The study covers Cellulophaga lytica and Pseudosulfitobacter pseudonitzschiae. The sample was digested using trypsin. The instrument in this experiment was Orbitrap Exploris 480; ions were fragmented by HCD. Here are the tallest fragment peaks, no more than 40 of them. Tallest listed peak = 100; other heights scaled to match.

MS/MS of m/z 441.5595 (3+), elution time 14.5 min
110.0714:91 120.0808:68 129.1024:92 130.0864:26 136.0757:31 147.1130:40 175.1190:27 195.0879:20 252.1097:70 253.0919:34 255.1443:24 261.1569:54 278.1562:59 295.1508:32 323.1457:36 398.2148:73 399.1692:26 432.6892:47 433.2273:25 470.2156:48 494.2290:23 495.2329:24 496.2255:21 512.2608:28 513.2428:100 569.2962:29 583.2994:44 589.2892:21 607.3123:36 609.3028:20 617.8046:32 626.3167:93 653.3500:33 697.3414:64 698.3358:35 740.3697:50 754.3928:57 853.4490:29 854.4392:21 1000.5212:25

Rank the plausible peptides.
1) AGGHFLNIDHNK - firm, 99%

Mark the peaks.
imm(H) at 110.07, imm(F) at 120.08, y1-H2O at 129.10, y1-NH3 at 130.09, y1 at 147.11, internal-GH at 195.09, internal-HN at 252.11, internal-DH at 253.09, y2 at 261.16, a4 at 295.15, b4 at 323.15, y3 at 398.21, b5 at 470.22, y4-H2O at 495.23, internal-HFLN at 512.26, y4 at 513.24, y9(2+) at 569.30, b6 at 583.30, y10-NH3(2+) at 589.29, y5-NH3 at 609.30, y11-NH3(2+) at 617.80, b7 at 697.34, y6 at 740.37, y7 at 853.45, y8 at 1000.52